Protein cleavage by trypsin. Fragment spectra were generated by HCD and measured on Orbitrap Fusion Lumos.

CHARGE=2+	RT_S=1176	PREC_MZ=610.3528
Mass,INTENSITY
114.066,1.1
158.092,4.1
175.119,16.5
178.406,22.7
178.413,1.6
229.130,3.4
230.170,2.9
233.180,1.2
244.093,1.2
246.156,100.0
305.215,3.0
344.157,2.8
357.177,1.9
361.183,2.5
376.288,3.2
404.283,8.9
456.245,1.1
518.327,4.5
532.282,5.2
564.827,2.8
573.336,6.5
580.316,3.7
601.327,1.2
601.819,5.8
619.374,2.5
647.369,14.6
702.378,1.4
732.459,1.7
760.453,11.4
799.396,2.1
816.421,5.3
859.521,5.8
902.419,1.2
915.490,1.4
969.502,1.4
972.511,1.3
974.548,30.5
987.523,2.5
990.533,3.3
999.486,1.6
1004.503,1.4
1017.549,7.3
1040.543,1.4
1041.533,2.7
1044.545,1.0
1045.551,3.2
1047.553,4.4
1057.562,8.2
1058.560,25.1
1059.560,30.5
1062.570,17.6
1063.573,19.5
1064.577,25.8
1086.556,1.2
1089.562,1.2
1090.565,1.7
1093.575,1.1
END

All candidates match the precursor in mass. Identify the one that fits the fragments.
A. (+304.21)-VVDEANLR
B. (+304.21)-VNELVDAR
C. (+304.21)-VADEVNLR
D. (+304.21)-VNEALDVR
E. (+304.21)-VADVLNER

The answer is B.

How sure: near certain
Ion assignments: 158.09: y1-NH3 | 175.12: y1 | 229.13: y2-NH3 | 244.09: int. NE | 246.16: y2 | 305.22: whole tag | 344.16: y3-NH3 | 357.18: int. NEL | 361.18: y3 | 376.29: a1 | 404.28: b1 | 456.25: int. NELV | 518.33: b2 | 573.34: y5 | 619.37: a3 | 647.37: b3 | 702.38: y6 | 732.46: a4 | 760.45: b4 | 799.40: y7-NH3 | 816.42: y7 | 859.52: b5 | 974.55: b6